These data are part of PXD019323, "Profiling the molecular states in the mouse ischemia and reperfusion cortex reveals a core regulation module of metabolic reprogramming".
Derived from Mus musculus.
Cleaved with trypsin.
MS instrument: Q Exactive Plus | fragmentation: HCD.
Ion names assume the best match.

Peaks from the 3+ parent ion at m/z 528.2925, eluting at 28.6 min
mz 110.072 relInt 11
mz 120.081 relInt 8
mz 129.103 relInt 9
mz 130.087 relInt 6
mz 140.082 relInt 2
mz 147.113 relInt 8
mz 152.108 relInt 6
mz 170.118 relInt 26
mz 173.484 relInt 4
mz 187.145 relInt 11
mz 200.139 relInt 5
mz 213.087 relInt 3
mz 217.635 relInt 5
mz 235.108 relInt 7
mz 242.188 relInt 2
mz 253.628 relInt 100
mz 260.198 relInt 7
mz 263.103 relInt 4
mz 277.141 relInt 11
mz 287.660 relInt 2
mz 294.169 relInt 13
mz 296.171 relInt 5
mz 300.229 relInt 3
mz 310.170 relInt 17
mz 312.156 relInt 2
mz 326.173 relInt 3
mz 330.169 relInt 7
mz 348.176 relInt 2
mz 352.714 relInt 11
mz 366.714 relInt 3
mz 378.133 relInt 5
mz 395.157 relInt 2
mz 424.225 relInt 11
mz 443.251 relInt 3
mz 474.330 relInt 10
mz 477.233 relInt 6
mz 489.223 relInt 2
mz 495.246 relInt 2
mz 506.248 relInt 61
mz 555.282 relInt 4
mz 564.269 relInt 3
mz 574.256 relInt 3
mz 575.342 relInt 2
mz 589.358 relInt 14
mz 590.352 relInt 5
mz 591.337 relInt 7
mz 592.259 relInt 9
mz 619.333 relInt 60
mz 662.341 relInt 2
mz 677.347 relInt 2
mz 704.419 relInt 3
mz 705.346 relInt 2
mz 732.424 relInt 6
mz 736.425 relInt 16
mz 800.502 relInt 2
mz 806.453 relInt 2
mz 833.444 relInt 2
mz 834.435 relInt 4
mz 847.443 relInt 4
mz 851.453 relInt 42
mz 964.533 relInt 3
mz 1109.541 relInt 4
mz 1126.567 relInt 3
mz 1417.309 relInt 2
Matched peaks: 147.113 is y1 +K, 260.198 is y2 +L, 474.330 is y3 +K(+86.04), 589.358 is y4 +D, 736.425 is y5 +F, 851.453 is y6 +D, 964.533 is y7 +I, 294.169 is b2 +HR, 506.248 is b4 +PD, 253.628 is b4^2, 619.333 is b5 +L, 310.170 is b5^2, 732.424 is b6 +I, 366.714 is b6^2, 847.443 is b7 +D, 424.225 is b7^2, 1109.541 is b9 +FD, 662.341 is b10^2 +K(+86.04), 129.103 is y1-18, 130.087 is y1-17, 242.188 is y2-18, 833.444 is y6-18, 834.435 is y6-17, 277.141 is b2-17, 489.223 is b4-17, 591.337 is a5, 704.419 is a6, 213.087 is int. PD, 235.108 is int. DF-28, 263.103 is int. DF, 326.173 is int. PDL, 330.169 is int. DK(+86.04), 378.133 is int. DFD, 443.251 is int. DK(+86.04)L, 477.233 is int. FDK(+86.04), 592.259 is int. DFDK(+86.04), 110.072 is immonium H, 120.081 is immonium F
Peptide matches:
* HRPDLIDFDK(+86.04)LK - strong
Modified residues: hydroxyisobutyrylation on K10 | Formula: C72H115N19O21 | Theoretical neutral mass: 1581.8515 Da | Intensity explained: 81% | Cleavages seen: 9 of 11 | Observed mass: 1581.856 Da | Order not shown by the fragments: H1-R2, P3-D4